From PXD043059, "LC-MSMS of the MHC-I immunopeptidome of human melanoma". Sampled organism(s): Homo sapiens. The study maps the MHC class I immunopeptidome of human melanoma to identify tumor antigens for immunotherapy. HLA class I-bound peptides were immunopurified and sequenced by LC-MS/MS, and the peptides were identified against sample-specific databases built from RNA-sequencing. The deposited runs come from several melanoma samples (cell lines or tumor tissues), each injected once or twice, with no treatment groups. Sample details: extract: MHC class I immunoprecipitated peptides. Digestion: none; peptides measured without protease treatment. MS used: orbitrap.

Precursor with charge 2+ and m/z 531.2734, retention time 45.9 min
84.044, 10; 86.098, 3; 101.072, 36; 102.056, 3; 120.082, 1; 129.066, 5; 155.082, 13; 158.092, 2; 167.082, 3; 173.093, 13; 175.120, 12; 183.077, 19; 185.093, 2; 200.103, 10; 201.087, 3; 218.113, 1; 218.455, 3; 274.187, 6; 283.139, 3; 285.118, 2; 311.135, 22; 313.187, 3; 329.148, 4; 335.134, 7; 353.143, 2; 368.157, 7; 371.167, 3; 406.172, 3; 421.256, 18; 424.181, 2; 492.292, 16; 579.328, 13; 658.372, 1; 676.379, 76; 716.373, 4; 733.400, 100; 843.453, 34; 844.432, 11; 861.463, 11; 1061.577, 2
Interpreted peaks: y1 +R 175.120, y2 +V 274.187, y3 +F 421.256, y4 +A 492.292, y5 +S 579.328, y6 +P 676.379, y7 +G 733.400, y8 +Q 861.463, b2 +EA 201.087, b3 +Q 329.148, y1-NH3 158.092, y6-H2O 658.372, y7-NH3 716.373, y8-H2O 843.453, y8-NH3 844.432, b2-H2O 183.077, b3-H2O 311.135, b4-H2O 368.157, a1 102.056, a2 173.093, int GP 155.082, int PS-H2O 167.082, int PS 185.093, int AQ 200.103, int QGP 283.139, imm(E-H2O) 84.044, imm(Q) 101.072, imm(F) 120.082
Shortlist:
1. EAQGPSAFVR, almost certain
Modifications: none; Molecular formula: C46H72N14O15; Monoisotopic mass: 1060.5302 Da; Mass error: +2.0 ppm; Bond coverage: 8 of 9; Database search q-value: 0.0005; From protein: Inositol-trisphosphate 3-kinase B (ITPKB, P27987); Residues the ladder does not order: E1-A2